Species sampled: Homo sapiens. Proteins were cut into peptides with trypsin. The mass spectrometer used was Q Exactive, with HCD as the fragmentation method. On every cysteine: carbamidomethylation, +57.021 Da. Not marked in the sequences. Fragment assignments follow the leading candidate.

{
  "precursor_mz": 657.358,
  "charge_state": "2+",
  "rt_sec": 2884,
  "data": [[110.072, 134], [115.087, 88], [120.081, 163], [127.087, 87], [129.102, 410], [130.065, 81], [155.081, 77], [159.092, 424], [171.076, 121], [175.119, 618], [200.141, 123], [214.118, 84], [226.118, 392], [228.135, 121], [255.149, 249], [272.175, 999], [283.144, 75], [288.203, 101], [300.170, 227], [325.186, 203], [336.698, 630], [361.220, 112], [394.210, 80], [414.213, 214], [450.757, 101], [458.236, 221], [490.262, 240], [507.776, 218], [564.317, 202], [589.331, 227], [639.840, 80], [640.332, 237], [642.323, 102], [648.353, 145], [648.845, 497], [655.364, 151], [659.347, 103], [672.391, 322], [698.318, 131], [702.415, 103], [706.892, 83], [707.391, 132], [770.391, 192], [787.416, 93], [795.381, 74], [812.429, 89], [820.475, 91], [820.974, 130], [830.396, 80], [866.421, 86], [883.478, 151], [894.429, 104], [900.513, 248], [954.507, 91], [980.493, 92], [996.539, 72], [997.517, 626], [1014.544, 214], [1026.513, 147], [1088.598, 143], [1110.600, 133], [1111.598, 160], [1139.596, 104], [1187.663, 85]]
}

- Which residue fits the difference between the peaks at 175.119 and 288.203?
  Taking the difference yields 113.084, in agreement with leucine or isoleucine (L/I), residue mass 113.084.

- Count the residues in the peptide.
  It contains 10 residues.

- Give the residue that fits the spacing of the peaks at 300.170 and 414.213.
  Between the peaks lies a gap of 114.043, matching asparagine (N), for which the residue mass is 114.043.

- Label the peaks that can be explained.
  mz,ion
175.119,y1
288.203,y2
672.391,y5
336.698,y5++
787.416,y6
394.210,y6++
450.757,y7++
1014.544,y8
507.776,y8++
564.317,y9++
300.170,b2
414.213,b3
642.323,b5
1026.513,b8
1139.596,b9
655.364,y5-NH3
770.391,y6-NH3
883.478,y7-NH3
996.539,y8-H2O
997.517,y8-NH3
1110.600,y9-NH3
272.175,a2
1111.598,a9
648.353,precursor-H2O++
648.845,precursor-NH3++
200.141,IN-CO internal
228.135,IN internal
159.092,W immonium

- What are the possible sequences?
  1. WINLDNNRIR [high, 99%]